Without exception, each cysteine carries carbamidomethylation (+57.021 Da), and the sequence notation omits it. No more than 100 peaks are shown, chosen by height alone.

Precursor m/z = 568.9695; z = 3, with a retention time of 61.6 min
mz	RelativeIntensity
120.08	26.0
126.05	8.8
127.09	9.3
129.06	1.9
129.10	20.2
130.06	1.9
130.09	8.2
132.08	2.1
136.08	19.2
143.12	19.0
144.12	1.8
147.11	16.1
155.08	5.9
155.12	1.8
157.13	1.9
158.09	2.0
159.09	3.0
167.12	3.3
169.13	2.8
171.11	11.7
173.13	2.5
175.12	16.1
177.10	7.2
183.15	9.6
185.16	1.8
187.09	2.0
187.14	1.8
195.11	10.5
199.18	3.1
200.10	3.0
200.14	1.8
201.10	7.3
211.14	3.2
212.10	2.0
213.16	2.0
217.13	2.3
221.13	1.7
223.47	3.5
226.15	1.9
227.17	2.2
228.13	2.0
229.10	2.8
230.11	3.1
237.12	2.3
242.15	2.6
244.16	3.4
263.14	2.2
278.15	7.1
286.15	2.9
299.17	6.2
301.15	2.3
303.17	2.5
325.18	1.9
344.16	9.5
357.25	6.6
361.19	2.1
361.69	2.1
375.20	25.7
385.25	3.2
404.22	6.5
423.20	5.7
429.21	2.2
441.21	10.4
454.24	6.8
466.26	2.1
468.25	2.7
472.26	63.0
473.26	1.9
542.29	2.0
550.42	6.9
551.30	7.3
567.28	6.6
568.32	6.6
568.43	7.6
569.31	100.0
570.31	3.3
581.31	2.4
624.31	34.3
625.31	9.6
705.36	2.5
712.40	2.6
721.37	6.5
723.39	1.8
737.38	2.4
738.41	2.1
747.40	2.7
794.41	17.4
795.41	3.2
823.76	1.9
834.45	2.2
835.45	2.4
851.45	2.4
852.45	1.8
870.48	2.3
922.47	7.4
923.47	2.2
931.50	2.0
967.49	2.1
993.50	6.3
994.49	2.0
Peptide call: GLQATQLAQGLGYTGAR 99%
Chemical formula: C73H121N23O24 | Share of listed intensity explained: 27% | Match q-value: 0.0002 | Source protein: Thiosulfate sulfurtransferase (rhodanese)-like domain containing 1 (Tstd1, E9PY03) | Stretches of unproven order: G1-L2, A4-L7, G10-L11, G15-A16
Matched peaks: 136.08: imm(Y), 143.12: a2, 144.12: a2 13C, 158.09: y1-NH3, 171.11: b2, 175.12: y1, 212.10: int(TGA-H2O), 228.13: int(GLG), 230.11: int(TGA), 286.15: y3-NH3, 299.17: b3, 301.15: int(QAT), 303.17: y3, 404.22: y4, 429.21: int(QATQ), 567.28: y5, 581.31: b6-H2O, 624.31: y6, 625.31: y6 13C, 712.40: b7, 794.41: y8, 795.41: y8 13C, 922.47: y9, 923.47: y9 13C, 993.50: y10

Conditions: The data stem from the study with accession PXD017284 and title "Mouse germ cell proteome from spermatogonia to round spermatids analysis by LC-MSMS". Species sampled: Mus musculus. Conditions of this sample: material: male germ cells; fraction: fraction 5. The protease here was trypsin. Spectra were acquired by HCD fragmentation; the instrument was Q Exactive HF.